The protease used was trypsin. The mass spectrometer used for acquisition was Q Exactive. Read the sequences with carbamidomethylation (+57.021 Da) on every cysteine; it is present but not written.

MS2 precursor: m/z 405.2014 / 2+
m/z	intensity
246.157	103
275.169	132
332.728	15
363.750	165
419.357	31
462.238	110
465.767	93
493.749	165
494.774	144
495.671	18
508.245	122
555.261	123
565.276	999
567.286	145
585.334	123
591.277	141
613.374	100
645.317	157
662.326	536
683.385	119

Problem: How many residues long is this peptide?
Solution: 7 amino acid residues.

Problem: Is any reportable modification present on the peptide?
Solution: Negative.

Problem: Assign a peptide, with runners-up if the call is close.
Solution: FPGFDAR
Estimated confidence: 98%
Next best: none in contention

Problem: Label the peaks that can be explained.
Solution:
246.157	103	y2
275.169	132	unknown
332.728	15	unknown
363.750	165	unknown
419.357	31	unknown
462.238	110	unknown
465.767	93	unknown
493.749	165	unknown
494.774	144	unknown
495.671	18	unknown
508.245	122	y4
555.261	123	unknown
565.276	999	y5
567.286	145	unknown
585.334	123	unknown
591.277	141	unknown
613.374	100	unknown
645.317	157	unknown
662.326	536	y6
683.385	119	unknown

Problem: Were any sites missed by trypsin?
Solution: None.

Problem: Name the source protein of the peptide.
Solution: Uncharacterized protein (CHLRE_06g303850v5, A0A2K3DR53), residues 196 to 202.

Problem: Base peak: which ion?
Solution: m/z 565.276: y5, the last 5 residues (GFDAR), charge 1+.